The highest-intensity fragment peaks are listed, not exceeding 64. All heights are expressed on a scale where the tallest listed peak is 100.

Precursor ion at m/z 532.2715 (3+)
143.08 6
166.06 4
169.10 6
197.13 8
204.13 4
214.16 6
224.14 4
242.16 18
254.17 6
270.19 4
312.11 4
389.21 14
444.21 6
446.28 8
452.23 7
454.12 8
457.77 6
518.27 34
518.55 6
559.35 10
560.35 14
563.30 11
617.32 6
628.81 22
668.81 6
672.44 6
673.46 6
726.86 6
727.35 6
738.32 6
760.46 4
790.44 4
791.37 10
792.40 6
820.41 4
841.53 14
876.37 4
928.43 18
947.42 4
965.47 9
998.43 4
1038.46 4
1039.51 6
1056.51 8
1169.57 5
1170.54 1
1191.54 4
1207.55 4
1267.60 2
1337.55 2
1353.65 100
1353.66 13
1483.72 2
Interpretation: AAVPSIQHC(+71.04)LDNGAK
Confidence in the match: very strong, 99%
Modified residues: propionamide on C9
Elemental formula: C67H111N21O22S
Explained intensity: 25%
Cleavages seen: 9 of 14
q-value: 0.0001
From protein: Phosphoglycerate kinase (pgk1, A0A8C4IFY6)
Labelled peaks: 389.21 (y4); 617.32 (y6); 791.37 (y7); 928.43 (y8); 1056.51 (y9); 1169.57 (y10); 628.81 (y11++); 1353.66 (y12); 726.86 (y13++); 143.08 (b2); 1038.46 (y9-H2O); 668.81 (y12-NH3++); 224.14 (b3-H2O)

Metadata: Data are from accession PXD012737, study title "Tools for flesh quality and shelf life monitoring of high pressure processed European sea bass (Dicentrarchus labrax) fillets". Sample from Dicentrarchus labrax. Conditions of this sample: run type: pooled QC. Protease used: trypsin. Note that the instrument was TripleTOF 5600.